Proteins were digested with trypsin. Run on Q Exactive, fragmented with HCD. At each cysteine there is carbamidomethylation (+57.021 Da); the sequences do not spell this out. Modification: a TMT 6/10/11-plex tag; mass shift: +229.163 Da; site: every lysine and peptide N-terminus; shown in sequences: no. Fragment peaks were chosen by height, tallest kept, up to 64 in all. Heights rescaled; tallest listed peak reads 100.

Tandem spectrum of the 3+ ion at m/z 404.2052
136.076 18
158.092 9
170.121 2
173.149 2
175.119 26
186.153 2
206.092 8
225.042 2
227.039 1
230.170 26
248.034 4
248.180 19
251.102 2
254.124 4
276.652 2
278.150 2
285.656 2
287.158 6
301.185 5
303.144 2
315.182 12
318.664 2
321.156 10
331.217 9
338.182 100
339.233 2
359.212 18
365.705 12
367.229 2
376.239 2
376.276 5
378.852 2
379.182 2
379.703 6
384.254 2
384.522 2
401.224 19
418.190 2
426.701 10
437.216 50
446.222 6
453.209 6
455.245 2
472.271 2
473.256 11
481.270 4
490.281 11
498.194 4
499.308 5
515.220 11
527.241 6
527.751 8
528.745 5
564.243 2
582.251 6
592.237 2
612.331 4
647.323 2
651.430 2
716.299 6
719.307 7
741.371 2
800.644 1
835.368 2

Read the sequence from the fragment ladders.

The precursor appears at m/z 404.2052 with charge 3+; its neutral mass is 1209.594 Da.

y series, C-terminal end first, starting from the mass of water plus a proton (19.018):
y1 175.119: +156.101 = R
y2 338.182: +163.063 = Y
y3 453.209: +115.027 = D
y4 582.251: +129.042 = E
What is left from the last y ion to MH+: 628.35 = a gap, left open

With a proton (1.007) as the starting point, the b ladder from the N-terminus reads:
b1 359.212: +358.205 = E with the terminal +229.16
b2 473.256: +114.044 = N

From b 473.256, y 582.251 and the neutral mass: 156.10 = R

The matching sequence is ENREDYR, which has a calculated mass of 1209.594 Da.

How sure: 99%
Fragment ions:
136.076: imm Y
158.092: y1-NH3
175.119: y1
230.170: whole tag
315.182: b3 2+
321.156: y2-NH3
331.217: a1
338.182: y2
359.212: b1
379.703: b4 2+
418.190: y6-NH3 2+
426.701: y6 2+
437.216: b5 2+
453.209: y3
455.245: b2-H2O
473.256: b2
515.220: internal NRED
564.243: y4-H2O
582.251: y4
612.331: b3-NH3
741.371: b4-NH3
835.368: y6-NH3